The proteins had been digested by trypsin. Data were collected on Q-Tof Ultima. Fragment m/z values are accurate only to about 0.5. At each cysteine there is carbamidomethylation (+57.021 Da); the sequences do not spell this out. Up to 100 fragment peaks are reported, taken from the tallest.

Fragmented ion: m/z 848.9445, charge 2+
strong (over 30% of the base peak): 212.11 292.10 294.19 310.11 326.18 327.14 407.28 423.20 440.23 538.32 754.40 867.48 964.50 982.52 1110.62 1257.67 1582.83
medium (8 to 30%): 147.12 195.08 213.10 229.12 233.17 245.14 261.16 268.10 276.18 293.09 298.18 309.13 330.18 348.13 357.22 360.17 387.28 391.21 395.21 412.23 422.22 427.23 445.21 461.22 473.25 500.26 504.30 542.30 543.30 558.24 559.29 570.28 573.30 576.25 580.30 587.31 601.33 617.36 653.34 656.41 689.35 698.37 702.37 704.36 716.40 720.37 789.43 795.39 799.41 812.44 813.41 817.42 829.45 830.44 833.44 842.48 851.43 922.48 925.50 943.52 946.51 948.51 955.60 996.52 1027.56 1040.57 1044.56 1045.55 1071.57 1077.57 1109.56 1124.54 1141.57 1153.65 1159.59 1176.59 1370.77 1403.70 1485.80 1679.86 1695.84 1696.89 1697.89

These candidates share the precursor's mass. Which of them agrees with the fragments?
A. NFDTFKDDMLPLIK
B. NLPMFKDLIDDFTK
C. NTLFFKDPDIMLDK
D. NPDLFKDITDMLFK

Option D.

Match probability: 99%
Annotation:
147.12 y1
195.08 b2-NH3
212.11 b2
276.18 y2-H2O
294.19 y2
309.13 b3-H2O
310.11 b3-NH3
327.14 b3
407.28 y3
412.23 a4
422.22 b4-H2O
423.20 b4-NH3
440.23 b4
538.32 y4
559.29 a5
570.28 b5-NH3
587.31 b5
653.34 y5
698.37 b6-NH3
754.40 y6
812.44 b7-H2O
813.41 b7-NH3
830.44 b7
867.48 y7
925.50 b8-H2O
943.52 b8
982.52 y8
1027.56 b9-NH3
1044.56 b9
1110.62 y9
1141.57 b10-H2O
1159.59 b10
1257.67 y10
1370.77 y11
1403.70 b12
1485.80 y12
1582.83 y13